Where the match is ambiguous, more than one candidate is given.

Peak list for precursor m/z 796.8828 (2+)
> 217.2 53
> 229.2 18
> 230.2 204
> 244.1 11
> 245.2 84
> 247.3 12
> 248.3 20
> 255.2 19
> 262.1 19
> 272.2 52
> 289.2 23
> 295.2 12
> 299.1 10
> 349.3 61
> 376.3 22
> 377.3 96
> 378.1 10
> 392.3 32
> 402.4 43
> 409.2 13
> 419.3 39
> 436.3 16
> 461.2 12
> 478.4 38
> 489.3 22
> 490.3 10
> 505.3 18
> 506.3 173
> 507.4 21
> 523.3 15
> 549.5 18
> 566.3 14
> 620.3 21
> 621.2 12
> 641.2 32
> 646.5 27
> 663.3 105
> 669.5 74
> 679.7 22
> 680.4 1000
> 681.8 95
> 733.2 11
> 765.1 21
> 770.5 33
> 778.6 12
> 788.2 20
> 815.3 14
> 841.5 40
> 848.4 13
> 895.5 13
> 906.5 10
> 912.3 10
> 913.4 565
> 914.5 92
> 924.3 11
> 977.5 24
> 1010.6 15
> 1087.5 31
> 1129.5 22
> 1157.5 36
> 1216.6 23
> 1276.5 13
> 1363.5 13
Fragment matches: 289.2 is y2 +NR, 436.3 is y3 +F, 680.4 is y5 +PF, 1087.5 is y8 +YED, 1216.6 is y9 +E, 377.3 is b1 +(+229.16)-F, 506.3 is b2 +E, 669.5 is b3 +Y, 913.4 is b5 +ED, 1157.5 is b7 +PF, 272.2 is y2-NH3, 419.3 is y3-NH3, 663.3 is y5-NH3, 489.3 is b2-NH3, 349.3 is a1, 478.4 is a2, 770.5 is a4, 1129.5 is a7, 788.2 is precursor-H2O²⁺, 378.1 is b1 M+1, 507.4 is b2 M+1, 914.5 is b5 M+1
Assignment: (+229.16)-FEYEDPFFNR
Estimated confidence: very strong, 99%
Lower-ranked matches: nothing close
Intensity explained: 70%
Residues whose order the peaks leave open: E4-D5, P6-F7, N9-R10

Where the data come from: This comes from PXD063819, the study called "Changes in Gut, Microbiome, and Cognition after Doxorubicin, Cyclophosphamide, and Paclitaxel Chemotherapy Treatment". The sample was taken from Mus musculus. Protease: trypsin. The mass spectrometer was Orbitrap Eclipse. The fragment scans are low resolution (about ±0.5 m/z).